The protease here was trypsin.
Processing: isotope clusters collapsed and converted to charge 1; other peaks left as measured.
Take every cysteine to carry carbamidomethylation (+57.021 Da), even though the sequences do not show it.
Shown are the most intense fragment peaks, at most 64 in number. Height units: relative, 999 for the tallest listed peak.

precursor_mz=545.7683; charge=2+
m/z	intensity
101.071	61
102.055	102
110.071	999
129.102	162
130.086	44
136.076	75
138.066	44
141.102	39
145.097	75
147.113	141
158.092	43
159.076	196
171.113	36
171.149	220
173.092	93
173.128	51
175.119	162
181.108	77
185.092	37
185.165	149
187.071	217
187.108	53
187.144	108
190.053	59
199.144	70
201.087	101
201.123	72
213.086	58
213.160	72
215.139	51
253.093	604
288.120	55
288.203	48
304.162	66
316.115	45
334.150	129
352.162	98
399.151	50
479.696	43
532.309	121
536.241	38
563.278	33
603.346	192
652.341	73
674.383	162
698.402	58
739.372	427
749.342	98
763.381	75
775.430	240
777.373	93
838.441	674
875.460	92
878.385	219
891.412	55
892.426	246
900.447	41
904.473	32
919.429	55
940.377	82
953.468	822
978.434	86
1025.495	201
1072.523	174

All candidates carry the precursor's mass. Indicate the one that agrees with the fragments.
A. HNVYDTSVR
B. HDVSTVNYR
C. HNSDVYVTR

Choose B, HDVSTVNYR. Matched fragment ions of the b and y series: 2 for A, 7 for B and 2 for C.

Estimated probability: 99%
Peak identities:
110.071 imm(H)
136.076 imm(Y)
158.092 y1-17
173.128 internal TV-28
175.119 y1
187.108 internal VS
201.123 internal TV
253.093 b2
334.150 b3-18
352.162 b3
652.341 y5
739.372 y6
838.441 y7
953.468 y8